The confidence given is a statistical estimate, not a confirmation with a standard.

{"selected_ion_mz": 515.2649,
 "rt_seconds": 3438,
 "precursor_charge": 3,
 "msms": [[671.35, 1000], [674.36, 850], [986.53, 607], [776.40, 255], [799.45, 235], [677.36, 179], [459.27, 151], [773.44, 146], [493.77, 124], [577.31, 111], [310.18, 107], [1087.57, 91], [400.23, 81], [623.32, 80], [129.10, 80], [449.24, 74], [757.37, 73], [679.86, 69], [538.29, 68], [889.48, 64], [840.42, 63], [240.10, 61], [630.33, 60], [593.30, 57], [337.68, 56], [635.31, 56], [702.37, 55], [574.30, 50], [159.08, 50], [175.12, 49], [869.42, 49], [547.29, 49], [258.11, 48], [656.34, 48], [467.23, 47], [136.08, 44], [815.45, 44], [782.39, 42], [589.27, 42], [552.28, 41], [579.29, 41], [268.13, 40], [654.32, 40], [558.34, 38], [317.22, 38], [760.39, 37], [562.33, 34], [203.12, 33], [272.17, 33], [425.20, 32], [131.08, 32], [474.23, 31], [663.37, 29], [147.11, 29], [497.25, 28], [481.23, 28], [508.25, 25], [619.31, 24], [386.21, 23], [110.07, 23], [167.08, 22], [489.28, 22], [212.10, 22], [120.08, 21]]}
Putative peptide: SANPSTPITHIDYK
Posterior probability: 99%
Competing matches: none in contention
Modified residues: none; Chemical formula: C68H106N18O23; Monoisotopic mass: 1542.7678 Da; Precursor mass error: +3.3 ppm; Bonds covered: 8 of 13; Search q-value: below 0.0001; Precursor neutral mass: 1542.773 Da; Residues whose order the peaks leave open: S1-S5, T9-H10
Fragment assignments: 110.07 immonium H, 129.10 y1-H2O, 131.08 a2, 136.08 immonium Y, 147.11 y1, 310.18 y2, 425.20 y3, 467.23 int THID, 493.77 y8^2, 538.29 y4, 562.33 int PITHI, 677.36 int PITHID, 776.40 y6, 889.48 y7, 986.53 y8, 1087.57 y9

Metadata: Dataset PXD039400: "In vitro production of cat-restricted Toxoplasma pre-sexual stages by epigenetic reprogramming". The study covers Homo sapiens and Toxoplasma gondii RH. Experimental condition: strain: RH AP2XII-1 mAID / AP2XI-2 mAID; material: infected human foreskin fibroblast cells; genotype: AP2XII-1 and AP2XI-2 conditional double knockdown (auxin-inducible degron); treatment: indole-3-acetic acid (AP2 depletion); time: 48 h; medium: DMEM with 10% fetal bovine serum. The proteins had been digested by trypsin. The data come from Q Exactive HF.